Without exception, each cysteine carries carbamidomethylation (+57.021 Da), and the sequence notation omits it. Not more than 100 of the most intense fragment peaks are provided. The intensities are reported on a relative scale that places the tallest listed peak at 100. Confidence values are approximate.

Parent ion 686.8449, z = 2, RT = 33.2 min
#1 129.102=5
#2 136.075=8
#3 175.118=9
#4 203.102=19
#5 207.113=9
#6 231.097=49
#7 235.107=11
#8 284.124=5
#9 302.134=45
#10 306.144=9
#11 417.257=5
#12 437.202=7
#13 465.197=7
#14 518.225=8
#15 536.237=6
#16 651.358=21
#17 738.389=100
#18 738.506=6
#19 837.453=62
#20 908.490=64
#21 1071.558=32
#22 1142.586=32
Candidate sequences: {"TEAYAVSSFK[GG]R": "firm, 99%"}
PTMs: a diglycine remnant of ubiquitin on K10 | Elemental formula: C60H93N17O20 | Monoisotopic mass: 1371.6783 Da | Error: -2.2 ppm | Matched intensity: 98% | Bond coverage: 8 of 10 | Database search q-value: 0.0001 | Source protein: Titin (Ttn, A2ASS6) | Protein positions: 34280-34290 | Protein's organism: Mus musculus | Residues whose order the peaks leave open: T1-E2, S8-F9
Matched peaks:
175.118	y1
417.257	y2
651.358	y4
738.389	y5
837.453	y6
908.490	y7
1071.558	y8
1142.586	y9
231.097	b2
302.134	b3
465.197	b4
536.237	b5
284.124	b3-18
518.225	b5-18
203.102	a2
437.202	a4
207.113	int AY-28
235.107	int AY
306.144	int AYA
136.075	imm(Y)

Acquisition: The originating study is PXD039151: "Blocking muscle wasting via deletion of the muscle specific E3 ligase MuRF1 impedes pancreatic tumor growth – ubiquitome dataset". Source species: Mus musculus. Enzyme: trypsin. Data were collected with HCD fragmentation on Orbitrap Fusion Lumos.